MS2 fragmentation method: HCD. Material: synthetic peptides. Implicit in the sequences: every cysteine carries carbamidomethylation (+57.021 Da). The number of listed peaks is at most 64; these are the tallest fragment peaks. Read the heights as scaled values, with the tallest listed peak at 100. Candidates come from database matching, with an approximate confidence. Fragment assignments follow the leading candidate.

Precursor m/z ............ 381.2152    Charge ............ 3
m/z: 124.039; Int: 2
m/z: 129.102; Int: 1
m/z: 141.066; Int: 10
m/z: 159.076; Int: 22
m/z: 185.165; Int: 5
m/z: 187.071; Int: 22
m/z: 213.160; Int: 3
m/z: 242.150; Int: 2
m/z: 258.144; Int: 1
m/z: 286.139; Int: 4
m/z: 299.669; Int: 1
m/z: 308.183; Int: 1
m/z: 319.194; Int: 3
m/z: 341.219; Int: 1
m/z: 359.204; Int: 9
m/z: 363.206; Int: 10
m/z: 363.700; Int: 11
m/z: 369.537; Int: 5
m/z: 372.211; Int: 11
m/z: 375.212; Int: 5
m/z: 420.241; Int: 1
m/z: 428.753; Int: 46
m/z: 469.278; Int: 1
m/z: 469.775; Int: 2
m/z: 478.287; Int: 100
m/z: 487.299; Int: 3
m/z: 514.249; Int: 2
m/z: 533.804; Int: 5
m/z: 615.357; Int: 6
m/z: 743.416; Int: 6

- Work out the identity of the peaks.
  y3 +PSR at 359.204, y4 +K at 487.299, y5 +Q at 615.357, y5 2+ at 308.183, y6 +Q at 743.416, y6 2+ at 372.211, y7 2+ +I at 428.753, y8 2+ +V at 478.287, y8 3+ at 319.194, b2 +GE at 187.071, b3 +V at 286.139, y5-NH3 2+ at 299.669, y6-H2O 2+ at 363.206, y6-NH3 2+ at 363.700, y7-NH3 2+ at 420.241, y8-H2O 2+ at 469.278, y8-NH3 2+ at 469.775, y9-H2O 2+ at 533.804, a2 at 159.076, a3 at 258.144, precursor-H2O 3+ at 375.212, internal VI-CO at 185.165, internal VI at 213.160, internal IQ at 242.150, internal VIQ at 341.219

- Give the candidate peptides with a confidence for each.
  GEVIQQKPSR, probability 99%